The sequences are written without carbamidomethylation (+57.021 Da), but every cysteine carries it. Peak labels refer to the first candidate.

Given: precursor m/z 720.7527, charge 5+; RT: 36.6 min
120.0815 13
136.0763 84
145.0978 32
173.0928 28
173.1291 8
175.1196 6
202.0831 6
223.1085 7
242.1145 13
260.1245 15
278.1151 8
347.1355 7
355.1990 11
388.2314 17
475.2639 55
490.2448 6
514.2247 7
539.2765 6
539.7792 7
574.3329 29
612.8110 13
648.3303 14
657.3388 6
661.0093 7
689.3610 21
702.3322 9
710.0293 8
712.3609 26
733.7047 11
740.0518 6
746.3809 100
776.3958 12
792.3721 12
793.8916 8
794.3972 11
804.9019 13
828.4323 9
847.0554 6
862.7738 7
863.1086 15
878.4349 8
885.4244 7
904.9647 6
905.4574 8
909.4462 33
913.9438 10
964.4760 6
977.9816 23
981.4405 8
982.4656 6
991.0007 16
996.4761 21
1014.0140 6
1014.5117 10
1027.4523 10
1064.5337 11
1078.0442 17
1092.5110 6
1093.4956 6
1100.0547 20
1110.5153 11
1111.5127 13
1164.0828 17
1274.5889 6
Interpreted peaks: 175.1196 y1 +R | 388.2314 y4 +GGV | 475.2639 y5 +S | 574.3329 y6 +V | 689.3610 y7 +D | 746.3809 y8 +G | 909.4462 y9 +Y | 996.4761 y10 +S | 1110.5153 y11 +N | 173.0928 b2 +TA | 260.1245 b3 +S | 991.0007 b19^2+ | 661.0093 b19^3+ | 1064.5337 b20^2+ +F | 710.0293 b20^3+ | 1100.0547 b21^2+ +A | 733.7047 b21^3+ | 1164.0828 b22^2+ +Q | 776.3958 b22^3+ | 1092.5110 y11-H2O | 1093.4956 y11-NH3 | 242.1145 b3-H2O | 355.1990 b4-H2O | 145.0978 a2 | 202.0831 int. NS | 278.1151 int. YN | 120.0815 F immonium | 136.0763 Y immonium | 1111.5127 y11 isotope
Top hit: TASLPGYGRN(deam)GLHRPVSTDFAQYNSYGDVSGGVR, highly likely
Precursor mass error: +2.3 ppm
Intensity explained: 65%
Bonds covered: 15 of 33
Neutral mass: 3598.727 Da
Order not shown by the fragments: T1-A2, L4-D19, G31-V33

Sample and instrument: Species sampled: Homo sapiens. The peptides result from digestion with trypsin. Method used for fragmentation: HCD.